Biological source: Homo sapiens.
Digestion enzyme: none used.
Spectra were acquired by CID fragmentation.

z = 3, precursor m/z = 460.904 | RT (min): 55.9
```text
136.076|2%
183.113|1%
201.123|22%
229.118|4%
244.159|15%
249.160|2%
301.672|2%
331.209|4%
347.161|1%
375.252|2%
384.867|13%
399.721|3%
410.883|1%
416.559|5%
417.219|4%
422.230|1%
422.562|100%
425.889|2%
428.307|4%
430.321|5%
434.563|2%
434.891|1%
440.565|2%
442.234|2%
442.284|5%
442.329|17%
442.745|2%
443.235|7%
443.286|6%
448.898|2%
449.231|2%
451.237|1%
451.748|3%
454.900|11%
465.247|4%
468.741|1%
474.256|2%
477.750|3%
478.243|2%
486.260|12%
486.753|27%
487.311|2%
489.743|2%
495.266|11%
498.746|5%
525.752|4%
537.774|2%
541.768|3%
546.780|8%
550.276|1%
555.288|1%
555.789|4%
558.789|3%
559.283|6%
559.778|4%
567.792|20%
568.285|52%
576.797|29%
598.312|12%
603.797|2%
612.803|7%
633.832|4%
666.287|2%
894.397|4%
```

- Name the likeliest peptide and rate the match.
  #1 DLYSSGRDRVGR [firm]

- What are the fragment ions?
  136.076: imm(Y), 201.123: a2, 229.118: b2, 244.159: y4^2+, 301.672: y5^2+, 331.209: y3, 384.867: y10^3+, 399.721: y7-17^2+, 422.562: y11^3+, 442.745: y8-18^2+, 443.235: y8-17^2+, 451.748: y8^2+, 454.900: parent-18^3+, 486.260: y9-18^2+, 486.753: y9-17^2+, 487.311: y4, 495.266: y9^2+, 525.752: b9^2+, 567.792: y10-18^2+, 568.285: y10-17^2+, 576.797: y10^2+, 603.797: b11^2+, 894.397: b8